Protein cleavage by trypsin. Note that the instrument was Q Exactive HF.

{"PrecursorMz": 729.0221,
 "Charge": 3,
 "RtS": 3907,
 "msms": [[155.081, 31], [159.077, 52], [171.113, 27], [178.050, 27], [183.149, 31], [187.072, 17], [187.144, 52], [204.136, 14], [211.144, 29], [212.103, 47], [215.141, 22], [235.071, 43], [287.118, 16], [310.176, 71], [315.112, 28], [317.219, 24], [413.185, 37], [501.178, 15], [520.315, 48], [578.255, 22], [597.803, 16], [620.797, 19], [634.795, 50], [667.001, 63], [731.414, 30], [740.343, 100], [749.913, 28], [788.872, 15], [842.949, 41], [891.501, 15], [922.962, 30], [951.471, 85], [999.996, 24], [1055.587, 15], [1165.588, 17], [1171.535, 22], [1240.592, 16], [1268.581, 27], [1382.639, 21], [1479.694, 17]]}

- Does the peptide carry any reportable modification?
  Yes, as follows: carbamidomethylation on C5.

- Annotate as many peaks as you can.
  y2 310.176, y4 520.315, y6 731.414, y9 1055.587, y12 2+ 749.913, y14 2+ 842.949, y15 2+ 922.962, y16 2+ 951.471, y17 2+ 999.996, y17 3+ 667.001, b2 187.072, b5 501.178, a2 159.077, internal-PGC(+57.02) 315.112

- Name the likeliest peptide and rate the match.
  DAPGC(+57.02)GEWTRPNIPNPLYK (near certain)